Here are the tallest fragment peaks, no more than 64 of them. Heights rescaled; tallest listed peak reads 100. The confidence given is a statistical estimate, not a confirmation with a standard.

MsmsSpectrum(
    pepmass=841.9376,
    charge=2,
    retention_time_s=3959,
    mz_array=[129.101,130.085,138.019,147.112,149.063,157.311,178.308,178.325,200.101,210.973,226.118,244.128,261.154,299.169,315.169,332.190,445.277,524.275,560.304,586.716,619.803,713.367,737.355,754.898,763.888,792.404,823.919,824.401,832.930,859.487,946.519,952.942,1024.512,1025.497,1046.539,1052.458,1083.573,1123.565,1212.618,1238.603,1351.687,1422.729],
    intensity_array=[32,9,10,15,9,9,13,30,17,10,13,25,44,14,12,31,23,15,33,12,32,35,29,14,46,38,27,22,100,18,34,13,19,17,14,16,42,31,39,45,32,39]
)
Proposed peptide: VGTGGVEHSSLVDLANK
P(correct): 99%
PTMs: none; Molecular formula: C71H119N21O26; Calculated mass: 1681.8635 Da; Matched intensity: 79%; Backbone bonds with an ion: 14 of 16; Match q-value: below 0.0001
Peak identities: 129.101 = a2, 130.085 = y1-NH3, 147.112 = y1, 244.128 = y2-NH3, 261.154 = y2, 299.169 = internal LAN, 315.169 = b4, 332.190 = y3, 445.277 = y4, 560.304 = y5, 619.803 = b13(2+), 713.367 = y14(2+), 737.355 = b8, 754.898 = y15-H2O(2+), 763.888 = y15(2+), 792.404 = y16(2+), 824.401 = b9, 832.930 = parent-H2O(2+), 859.487 = y8, 946.519 = y9, 1024.512 = b11, 1083.573 = y10, 1123.565 = b12, 1212.618 = y11, 1238.603 = b13, 1351.687 = b14, 1422.729 = b15

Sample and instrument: The study covers Yarrowia lipolytica and Rhodotorula toruloides. Recorded for this sample: strain: IFO0880; material: cells; method: label-free data-dependent acquisition, Orbitrap Fusion Lumos. Proteins were subjected to digestion with trypsin. Precursor fragmentation: HCD.